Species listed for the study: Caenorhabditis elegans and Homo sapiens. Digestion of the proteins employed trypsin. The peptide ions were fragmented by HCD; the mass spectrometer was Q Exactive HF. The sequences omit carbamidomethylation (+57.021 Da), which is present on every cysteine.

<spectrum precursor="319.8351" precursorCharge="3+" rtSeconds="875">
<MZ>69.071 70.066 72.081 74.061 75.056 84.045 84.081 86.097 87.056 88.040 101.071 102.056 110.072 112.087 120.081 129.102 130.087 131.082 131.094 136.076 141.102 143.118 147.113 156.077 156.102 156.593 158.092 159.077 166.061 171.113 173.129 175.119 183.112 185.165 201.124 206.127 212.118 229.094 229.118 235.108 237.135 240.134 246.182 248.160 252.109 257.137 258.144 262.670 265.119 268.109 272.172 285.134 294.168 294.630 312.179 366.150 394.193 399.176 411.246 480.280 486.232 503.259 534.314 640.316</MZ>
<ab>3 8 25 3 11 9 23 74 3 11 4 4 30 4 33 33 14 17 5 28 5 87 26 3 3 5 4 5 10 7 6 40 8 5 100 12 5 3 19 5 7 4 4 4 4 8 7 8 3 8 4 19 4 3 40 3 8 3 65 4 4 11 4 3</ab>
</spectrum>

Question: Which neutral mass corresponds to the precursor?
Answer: 956.483 Da = 3 × (m/z − 1.00728).

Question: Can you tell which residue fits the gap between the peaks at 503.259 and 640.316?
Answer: The match is histidine (H): gap 137.057, residue mass 137.059.

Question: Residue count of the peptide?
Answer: 8 residues long.

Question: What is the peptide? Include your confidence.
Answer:
- GIFHNNQK: 0.95

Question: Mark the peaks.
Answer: a2 at 143.118, imm(L/I) at 86.097, imm(F) at 120.081, y1-H2O at 129.102, imm(H) at 110.072, y1 at 147.113, imm(K-NH3) at 84.081, y1-NH3 at 130.087, y4 at 503.259, imm(Q-NH3) at 84.045, y6++ at 394.193, b2 at 171.113, y2-NH3 at 258.144, imm(Q) at 101.071, y4-NH3 at 486.232, imm(N) at 87.056, y5 at 640.316, y1++ at 74.061, int(HNN) at 366.150, int(FHN) at 399.176

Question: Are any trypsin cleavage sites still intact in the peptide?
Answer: None.

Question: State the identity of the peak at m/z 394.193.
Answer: The annotation at m/z 394.193 is y6++, which stands for the last 6 residues (FHNNQK), charge 2+.